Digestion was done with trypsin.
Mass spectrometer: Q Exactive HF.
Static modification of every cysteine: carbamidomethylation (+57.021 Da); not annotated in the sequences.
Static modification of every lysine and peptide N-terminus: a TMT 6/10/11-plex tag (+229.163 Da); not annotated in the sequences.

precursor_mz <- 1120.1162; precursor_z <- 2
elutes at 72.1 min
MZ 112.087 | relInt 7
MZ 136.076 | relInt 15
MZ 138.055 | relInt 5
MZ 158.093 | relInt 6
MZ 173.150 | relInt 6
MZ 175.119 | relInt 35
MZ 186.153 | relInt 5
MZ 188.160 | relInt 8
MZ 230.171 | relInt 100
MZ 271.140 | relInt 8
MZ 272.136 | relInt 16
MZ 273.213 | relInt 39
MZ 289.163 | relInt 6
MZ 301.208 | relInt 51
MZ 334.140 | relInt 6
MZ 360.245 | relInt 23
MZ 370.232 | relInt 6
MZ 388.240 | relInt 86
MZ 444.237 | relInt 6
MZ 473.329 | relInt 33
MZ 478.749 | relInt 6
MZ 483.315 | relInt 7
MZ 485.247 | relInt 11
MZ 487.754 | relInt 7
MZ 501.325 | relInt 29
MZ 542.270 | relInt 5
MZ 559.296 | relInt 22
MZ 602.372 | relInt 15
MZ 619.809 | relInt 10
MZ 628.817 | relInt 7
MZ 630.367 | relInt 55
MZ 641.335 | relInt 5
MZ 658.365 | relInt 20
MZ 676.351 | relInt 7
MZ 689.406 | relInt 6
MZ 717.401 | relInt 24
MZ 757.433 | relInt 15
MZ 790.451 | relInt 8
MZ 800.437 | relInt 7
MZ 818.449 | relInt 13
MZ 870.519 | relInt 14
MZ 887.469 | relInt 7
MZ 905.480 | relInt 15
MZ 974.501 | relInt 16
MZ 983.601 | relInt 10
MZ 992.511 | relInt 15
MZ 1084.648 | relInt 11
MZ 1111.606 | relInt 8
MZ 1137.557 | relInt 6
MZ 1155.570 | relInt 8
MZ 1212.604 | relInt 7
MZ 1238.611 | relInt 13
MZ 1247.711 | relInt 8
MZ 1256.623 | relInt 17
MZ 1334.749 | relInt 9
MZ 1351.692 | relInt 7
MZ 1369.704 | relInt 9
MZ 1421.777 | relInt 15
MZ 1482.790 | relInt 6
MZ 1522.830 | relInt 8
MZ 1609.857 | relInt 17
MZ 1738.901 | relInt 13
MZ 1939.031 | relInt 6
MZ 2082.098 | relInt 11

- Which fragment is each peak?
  {"y1 +R": 175.119, "y2 +N": 289.163, "y5 +GNV": 559.296, "y6 +V": 658.365, "y7 +V": 757.433, "y8 +L": 870.519, "y9 +L": 983.601, "y10 +T": 1084.648, "y11 +Y": 1247.711, "y12 +S": 1334.749, "y13 +S": 1421.777, "y14 +T": 1522.830, "y15 +S": 1609.857, "y16 +E": 1738.901, "y18 +SI": 1939.031, "b1 +A": 301.208, "b2 +S": 388.240, "b3 +I": 501.325, "b4 +E": 630.367, "b5 +S": 717.401, "b6 +T": 818.449, "b7 +S": 905.480, "b8 +S": 992.511, "b9 +Y": 1155.570, "b10 +T": 1256.623, "b11 +L": 1369.704, "b12 +L": 1482.790, "y1-NH3": 158.093, "y2-NH3": 272.136, "y4-NH3": 485.247, "y5-NH3": 542.270, "y6-NH3": 641.335, "b2-H2O": 370.232, "b3-H2O": 483.315, "b6-H2O": 800.437, "b7-H2O": 887.469, "b8-H2O": 974.501, "b9-H2O": 1137.557, "b10-H2O": 1238.611, "b11-H2O": 1351.692, "a1": 273.213, "a2": 360.245, "a3": 473.329, "a4": 602.372, "a5": 689.406, "a6": 790.451, "precursor-NH3++": 1111.606, "internal-VGN": 271.140, "immonium R-NH3": 112.087, "immonium Y": 136.076, "cleaved tag": 230.171}

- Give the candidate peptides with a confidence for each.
  1) ASIESTSSYTLLVVGNVNR: high

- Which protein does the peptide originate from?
  Titin (Ttn, A2ASS6), residues 23694 to 23712.

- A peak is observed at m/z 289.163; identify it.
  It is y2 at m/z 289.163: the last 2 residues (NR), charge 1+.

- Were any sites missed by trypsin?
  Missed cleavages: none.

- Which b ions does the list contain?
  b1, b2, b3, b4, b5, b6, b7, b8, b9, b10, b11 and b12.